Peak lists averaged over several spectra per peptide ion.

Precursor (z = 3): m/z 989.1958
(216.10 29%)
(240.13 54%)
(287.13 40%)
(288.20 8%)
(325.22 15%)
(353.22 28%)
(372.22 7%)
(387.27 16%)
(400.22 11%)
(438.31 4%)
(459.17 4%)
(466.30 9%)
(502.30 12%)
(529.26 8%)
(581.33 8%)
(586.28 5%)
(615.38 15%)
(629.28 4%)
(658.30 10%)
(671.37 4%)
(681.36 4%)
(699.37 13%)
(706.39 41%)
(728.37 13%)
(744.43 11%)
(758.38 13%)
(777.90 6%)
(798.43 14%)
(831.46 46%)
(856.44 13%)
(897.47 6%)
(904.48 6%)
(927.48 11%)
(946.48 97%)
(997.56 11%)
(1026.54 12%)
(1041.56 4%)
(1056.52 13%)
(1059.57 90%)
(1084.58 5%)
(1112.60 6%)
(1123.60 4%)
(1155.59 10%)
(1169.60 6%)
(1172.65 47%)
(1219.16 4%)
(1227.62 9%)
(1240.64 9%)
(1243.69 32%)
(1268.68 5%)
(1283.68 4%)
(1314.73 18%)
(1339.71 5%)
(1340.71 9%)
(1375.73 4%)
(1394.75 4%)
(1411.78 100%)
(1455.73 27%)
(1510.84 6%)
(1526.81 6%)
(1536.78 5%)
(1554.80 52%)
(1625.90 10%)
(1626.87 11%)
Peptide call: SQAIEGLVKAN(+0.98)DIDVPAALIDSEIDVLR (very strong)
Share of listed intensity explained: 86%; Protein match: Trigger factor (tig, P0A850); Organism: Escherichia coli; Order taken from the database: S1-Q2, K9-A10, L27-R28
Fragment annotation: 216.10 = b2, 240.13 = int. PAA, 287.13 = b3, 288.20 = y2, 353.22 = int. PAAL, 372.22 = a4, 387.27 = y3, 400.22 = b4, 459.17 = int. N(+0.98)DID, 466.30 = int. PAALI, 502.30 = y4, 529.26 = b5, 581.33 = int. PAALID, 586.28 = b6, 615.38 = y5, 671.37 = a7, 681.36 = b7-H2O, 699.37 = b7, 706.39 = y13^2, 728.37 = b14^2, 744.43 = y6, 777.90 = b15^2, 798.43 = b8, 831.46 = y7, 897.47 = b18^2, 946.48 = y8, 997.56 = b10, 1041.56 = y9-H2O, 1059.57 = y9, 1084.58 = y20^2, 1112.60 = b11, 1172.65 = y10, 1219.16 = y23^2, 1227.62 = b12, 1243.69 = y11, 1283.68 = y24^2, 1314.73 = y12, 1340.71 = b13, 1375.73 = y26^2, 1394.75 = y13-NH3, 1411.78 = y13, 1455.73 = b14, 1510.84 = y14, 1526.81 = a15, 1536.78 = b15-H2O, 1554.80 = b15

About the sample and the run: Species of origin: Escherichia coli. Peptide fragmentation: HCD.